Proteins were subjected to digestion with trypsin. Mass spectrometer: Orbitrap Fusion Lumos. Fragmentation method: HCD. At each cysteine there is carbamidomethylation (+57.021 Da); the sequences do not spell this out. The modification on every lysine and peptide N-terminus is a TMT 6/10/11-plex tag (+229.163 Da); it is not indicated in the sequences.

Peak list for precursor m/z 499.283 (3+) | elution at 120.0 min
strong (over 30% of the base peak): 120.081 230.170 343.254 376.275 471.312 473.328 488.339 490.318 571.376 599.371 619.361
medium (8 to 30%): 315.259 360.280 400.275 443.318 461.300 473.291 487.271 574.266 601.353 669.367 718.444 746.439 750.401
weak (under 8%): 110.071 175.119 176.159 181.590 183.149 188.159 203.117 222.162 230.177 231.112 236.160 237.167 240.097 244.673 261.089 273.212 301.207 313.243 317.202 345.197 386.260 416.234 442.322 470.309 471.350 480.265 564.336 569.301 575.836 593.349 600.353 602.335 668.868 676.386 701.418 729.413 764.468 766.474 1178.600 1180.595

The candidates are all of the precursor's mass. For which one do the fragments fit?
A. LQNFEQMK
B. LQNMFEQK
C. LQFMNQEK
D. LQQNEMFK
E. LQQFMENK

E, sequence LQQFMENK. A count of matched b and y ions gives 3 for A, 3 for B, 3 for C, 4 for D and 8 for E.

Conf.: 0.99
Explained peaks: 376.28 is y1; 490.32 is y2; 619.36 is y3; 750.40 is y4; 343.25 is b1; 471.31 is b2; 599.37 is b3; 746.44 is b4; 473.29 is y2-NH3; 601.35 is y3-H2O; 602.34 is y3-NH3; 729.41 is b4-NH3; 315.26 is a1; 443.32 is a2; 571.38 is a3; 718.44 is a4; 261.09 is int. ME; 120.08 is imm. F; 230.17 is intact tag